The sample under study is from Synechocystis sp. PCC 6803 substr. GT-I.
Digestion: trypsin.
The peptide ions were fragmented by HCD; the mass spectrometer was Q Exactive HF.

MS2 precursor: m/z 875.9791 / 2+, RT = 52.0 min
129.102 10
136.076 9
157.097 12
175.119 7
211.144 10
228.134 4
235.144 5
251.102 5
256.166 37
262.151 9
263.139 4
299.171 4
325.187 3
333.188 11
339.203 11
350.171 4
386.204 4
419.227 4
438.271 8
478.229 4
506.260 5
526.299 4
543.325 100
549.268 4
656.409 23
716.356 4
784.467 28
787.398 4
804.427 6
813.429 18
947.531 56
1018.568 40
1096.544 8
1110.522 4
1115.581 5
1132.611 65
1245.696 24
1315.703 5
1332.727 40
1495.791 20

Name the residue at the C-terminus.
R (arginine).

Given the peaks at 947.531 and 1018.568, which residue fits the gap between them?
That is a gap of 71.037, so it matches alanine (A) (residue mass 71.037).

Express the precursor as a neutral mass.
1749.944 Da, obtained as 2 × (m/z − 1.00728).

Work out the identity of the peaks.
543.325 [y5]; 1132.611 [y10]; 947.531 [y8]; 1332.727 [y12]; 1018.568 [y9]; 256.166 [b3]; 784.467 [y7]; 1245.696 [y11]; 656.409 [y6]; 1495.791 [y13]; 157.097 [b2]; 339.203 [QIP internal]; 333.188 [y3]; 211.144 [IP internal]; 129.102 [a2]; 136.076 [Y immonium]; 262.151 [y2]; 175.119 [y1]; 804.427 [b8]; 235.144 [VY-28 internal]; 1115.581 [y10-17]; 1315.703 [y12-17]; 506.260 [b5]; 251.102 [YS internal]; 228.134 [LN internal]; 386.204 [SLNA internal]; 350.171 [VYS internal]; 263.139 [VY internal]; 299.171 [LNA internal]; 716.356 [b7-17]; 478.229 [YSLN internal]; 526.299 [y5-17]; 787.398 [b8-17]; 419.227 [b4]

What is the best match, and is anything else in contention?
GVVYSLNAYQIPIASR - firm

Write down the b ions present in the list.
b2, b3, b4, b5 and b8.

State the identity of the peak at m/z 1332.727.
m/z 1332.727 corresponds to y12, i.e. the last 12 residues (SLNAYQIPIASR), charge 1+.

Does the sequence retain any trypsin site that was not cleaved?
No site was missed.